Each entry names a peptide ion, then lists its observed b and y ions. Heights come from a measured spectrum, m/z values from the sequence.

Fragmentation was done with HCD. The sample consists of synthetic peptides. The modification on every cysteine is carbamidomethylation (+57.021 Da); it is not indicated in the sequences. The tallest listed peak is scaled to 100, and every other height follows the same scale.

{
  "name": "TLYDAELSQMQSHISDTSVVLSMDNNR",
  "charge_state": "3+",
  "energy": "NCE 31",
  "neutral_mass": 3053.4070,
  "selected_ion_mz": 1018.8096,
  "peaks": [
  {"moz": 1550.7479, "i": 19, "assignment": "y14"},
  {"moz": 1437.6638, "i": 60, "assignment": "y13"},
  {"moz": 1350.6318, "i": 15, "assignment": "y12"},
  {"moz": 1339.1133, "i": 19, "assignment": "y24^2"},
  {"moz": 1281.5997, "i": 21, "assignment": "y23^2"},
  {"moz": 1246.0812, "i": 23, "assignment": "y22^2"},
  {"moz": 1235.6049, "i": 25, "assignment": "y11"},
  {"moz": 1181.5599, "i": 29, "assignment": "y21^2"},
  {"moz": 1134.5571, "i": 29, "assignment": "y10"},
  {"moz": 1125.0179, "i": 31, "assignment": "y20^2"},
  {"moz": 1047.5251, "i": 29, "assignment": "y9"},
  {"moz": 1017.4726, "i": 12, "assignment": "y18^2"},
  {"moz": 948.4567, "i": 100, "assignment": "y8"},
  {"moz": 887.9230, "i": 6, "assignment": "y16^2"},
  {"moz": 849.3883, "i": 90, "assignment": "y7"},
  {"moz": 844.4070, "i": 19, "assignment": "y15^2"},
  {"moz": 806.3931, "i": 10, "assignment": "b7"},
  {"moz": 736.3043, "i": 100, "assignment": "y6"},
  {"moz": 693.3090, "i": 17, "assignment": "b6"},
  {"moz": 649.2722, "i": 38, "assignment": "y5"},
  {"moz": 564.2664, "i": 17, "assignment": "b5"},
  {"moz": 518.2318, "i": 27, "assignment": "y4"},
  {"moz": 493.2293, "i": 12, "assignment": "b4"},
  {"moz": 403.2048, "i": 50, "assignment": "y3"},
  {"moz": 289.1619, "i": 6, "assignment": "y2"},
  {"moz": 215.1390, "i": 98, "assignment": "b2"},
  {"moz": 175.1190, "i": 35, "assignment": "y1"}
]
}

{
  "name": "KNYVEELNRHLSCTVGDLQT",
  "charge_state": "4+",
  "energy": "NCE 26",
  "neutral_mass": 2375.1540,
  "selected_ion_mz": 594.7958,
  "peaks": [
  {"moz": 1065.0259, "i": 4, "assignment": "b18^2"},
  {"moz": 1008.4838, "i": 24, "assignment": "b17^2"},
  {"moz": 950.9703, "i": 1, "assignment": "b16^2"},
  {"moz": 922.4596, "i": 2, "assignment": "b15^2"},
  {"moz": 872.9254, "i": 2, "assignment": "b14^2"},
  {"moz": 822.4016, "i": 2, "assignment": "b13^2"},
  {"moz": 753.0392, "i": 7, "assignment": "b19^3"},
  {"moz": 742.3862, "i": 2, "assignment": "b12^2"},
  {"moz": 710.3530, "i": 12, "assignment": "b18^3"},
  {"moz": 698.8702, "i": 3, "assignment": "b11^2"},
  {"moz": 672.6583, "i": 100, "assignment": "b17^3"},
  {"moz": 642.3282, "i": 3, "assignment": "b10^2"},
  {"moz": 634.3195, "i": 5, "assignment": "b5"},
  {"moz": 615.3088, "i": 5, "assignment": "b15^3"},
  {"moz": 582.2860, "i": 10, "assignment": "b14^3"},
  {"moz": 548.6035, "i": 2, "assignment": "b13^3"},
  {"moz": 495.2599, "i": 3, "assignment": "b12^3"},
  {"moz": 248.1241, "i": 3, "assignment": "y2"},
  {"moz": 120.0655, "i": 20, "assignment": "y1"}
]
}

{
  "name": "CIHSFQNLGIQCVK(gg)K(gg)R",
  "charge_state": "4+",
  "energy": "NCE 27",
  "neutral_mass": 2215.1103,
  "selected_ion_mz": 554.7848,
  "peaks": [
  {"moz": 1216.6580, "i": 2, "assignment": "y8"},
  {"moz": 1046.5524, "i": 9, "assignment": "y6"},
  {"moz": 918.4938, "i": 24, "assignment": "y5"},
  {"moz": 887.3829, "i": 36, "assignment": "b7"},
  {"moz": 773.3399, "i": 17, "assignment": "b6"},
  {"moz": 758.4631, "i": 10, "assignment": "y4"},
  {"moz": 722.3961, "i": 20, "assignment": "y10^2"},
  {"moz": 665.3746, "i": 19, "assignment": "y9^2"},
  {"moz": 659.3947, "i": 18, "assignment": "y3"},
  {"moz": 648.3391, "i": 2, "assignment": "y14^3"},
  {"moz": 645.2814, "i": 8, "assignment": "b5"},
  {"moz": 608.8326, "i": 100, "assignment": "y8^2"},
  {"moz": 580.3218, "i": 20, "assignment": "y7^2"},
  {"moz": 523.7798, "i": 19, "assignment": "y6^2"},
  {"moz": 500.7371, "i": 4, "assignment": "b8^2"},
  {"moz": 498.2129, "i": 6, "assignment": "b4"},
  {"moz": 459.7505, "i": 8, "assignment": "y5^2"},
  {"moz": 444.1951, "i": 20, "assignment": "b7^2"},
  {"moz": 443.9189, "i": 2, "assignment": "y9^3"},
  {"moz": 417.2568, "i": 10, "assignment": "y2"},
  {"moz": 411.1809, "i": 5, "assignment": "b3"},
  {"moz": 387.1736, "i": 9, "assignment": "b6^2"},
  {"moz": 379.7352, "i": 3, "assignment": "y4^2"},
  {"moz": 330.2010, "i": 1, "assignment": "y3^2"},
  {"moz": 274.1220, "i": 2, "assignment": "b2"},
  {"moz": 175.1190, "i": 7, "assignment": "y1"}
]
}

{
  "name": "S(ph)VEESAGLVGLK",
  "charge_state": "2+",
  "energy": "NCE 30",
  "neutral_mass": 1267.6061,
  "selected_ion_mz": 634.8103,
  "peaks": [
  {"moz": 1002.5466, "i": 74, "assignment": "y10"},
  {"moz": 873.5040, "i": 100, "assignment": "y9"},
  {"moz": 744.4614, "i": 81, "assignment": "y8"},
  {"moz": 657.4294, "i": 39, "assignment": "y7"},
  {"moz": 586.3923, "i": 27, "assignment": "y6"},
  {"moz": 529.3708, "i": 5, "assignment": "y5"},
  {"moz": 501.7769, "i": 8, "assignment": "y10^2"},
  {"moz": 416.2867, "i": 19, "assignment": "y4"},
  {"moz": 396.1166, "i": 10, "assignment": "b3"},
  {"moz": 317.2183, "i": 34, "assignment": "y3"},
  {"moz": 267.0740, "i": 8, "assignment": "b2"},
  {"moz": 260.1969, "i": 8, "assignment": "y2"},
  {"moz": 147.1128, "i": 25, "assignment": "y1"}
]
}

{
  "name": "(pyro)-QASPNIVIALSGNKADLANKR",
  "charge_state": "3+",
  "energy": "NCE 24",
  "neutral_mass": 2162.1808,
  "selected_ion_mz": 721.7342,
  "peaks": [
  {"moz": 947.5471, "i": 8, "assignment": "y18^2"},
  {"moz": 899.0207, "i": 8, "assignment": "y17^2"},
  {"moz": 877.4778, "i": 1, "assignment": "b9"},
  {"moz": 841.9992, "i": 18, "assignment": "y16^2"},
  {"moz": 806.4407, "i": 2, "assignment": "b8"},
  {"moz": 787.4421, "i": 2, "assignment": "y7"},
  {"moz": 785.4572, "i": 100, "assignment": "y15^2"},
  {"moz": 735.9230, "i": 60, "assignment": "y14^2"},
  {"moz": 716.4050, "i": 14, "assignment": "y6"},
  {"moz": 693.3566, "i": 10, "assignment": "b7"},
  {"moz": 679.3810, "i": 32, "assignment": "y13^2"},
  {"moz": 643.8624, "i": 11, "assignment": "y12^2"},
  {"moz": 601.3780, "i": 3, "assignment": "y5"},
  {"moz": 594.2882, "i": 34, "assignment": "b6"},
  {"moz": 587.3204, "i": 9, "assignment": "y11^2"},
  {"moz": 543.8044, "i": 3, "assignment": "y10^2"},
  {"moz": 481.2041, "i": 17, "assignment": "b5"},
  {"moz": 367.1612, "i": 1, "assignment": "b4"},
  {"moz": 301.1927, "i": 1, "assignment": "y5^2"},
  {"moz": 270.1085, "i": 2, "assignment": "b3"},
  {"moz": 175.1190, "i": 2, "assignment": "y1"}
]
}

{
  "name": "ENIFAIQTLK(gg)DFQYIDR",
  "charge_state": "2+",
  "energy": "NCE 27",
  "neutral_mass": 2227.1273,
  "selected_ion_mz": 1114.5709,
  "peaks": [
  {"moz": 1724.8966, "i": 21, "assignment": "y13"},
  {"moz": 1653.8595, "i": 43, "assignment": "y12"},
  {"moz": 1540.7754, "i": 100, "assignment": "y11"},
  {"moz": 1412.7168, "i": 69, "assignment": "y10"},
  {"moz": 1311.6692, "i": 45, "assignment": "y9"},
  {"moz": 1198.5851, "i": 57, "assignment": "y8"},
  {"moz": 956.4472, "i": 50, "assignment": "y7"},
  {"moz": 936.4861, "i": 24, "assignment": "y14^2"},
  {"moz": 917.4727, "i": 13, "assignment": "b8"},
  {"moz": 862.9520, "i": 17, "assignment": "y13^2"},
  {"moz": 841.4203, "i": 30, "assignment": "y6"},
  {"moz": 816.4250, "i": 14, "assignment": "b7"},
  {"moz": 694.3519, "i": 13, "assignment": "y5"},
  {"moz": 688.3665, "i": 38, "assignment": "b6"},
  {"moz": 575.2824, "i": 47, "assignment": "b5"},
  {"moz": 566.2933, "i": 46, "assignment": "y4"},
  {"moz": 504.2453, "i": 18, "assignment": "b4"},
  {"moz": 403.2299, "i": 18, "assignment": "y3"},
  {"moz": 357.1768, "i": 43, "assignment": "b3"},
  {"moz": 290.1459, "i": 31, "assignment": "y2"},
  {"moz": 244.0928, "i": 34, "assignment": "b2"},
  {"moz": 175.1190, "i": 14, "assignment": "y1"}
]
}

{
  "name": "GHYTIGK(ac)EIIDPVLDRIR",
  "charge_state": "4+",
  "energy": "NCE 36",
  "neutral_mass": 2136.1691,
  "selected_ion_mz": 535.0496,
  "peaks": [
  {"moz": 928.4523, "i": 6, "assignment": "b8"},
  {"moz": 868.5363, "i": 2, "assignment": "y7"},
  {"moz": 799.4097, "i": 4, "assignment": "b7"},
  {"moz": 669.8906, "i": 12, "assignment": "y11^2"},
  {"moz": 629.3042, "i": 4, "assignment": "b6"},
  {"moz": 605.3693, "i": 12, "assignment": "y10^2"},
  {"moz": 572.2827, "i": 5, "assignment": "b5"},
  {"moz": 548.8273, "i": 11, "assignment": "y9^2"},
  {"moz": 492.2853, "i": 8, "assignment": "y8^2"},
  {"moz": 459.1987, "i": 6, "assignment": "b4"},
  {"moz": 444.3041, "i": 6, "assignment": "y3"},
  {"moz": 434.7718, "i": 100, "assignment": "y7^2"},
  {"moz": 358.1510, "i": 7, "assignment": "b3"},
  {"moz": 222.6557, "i": 2, "assignment": "y3^2"},
  {"moz": 195.0876, "i": 8, "assignment": "b2"},
  {"moz": 175.1190, "i": 5, "assignment": "y1"}
]
}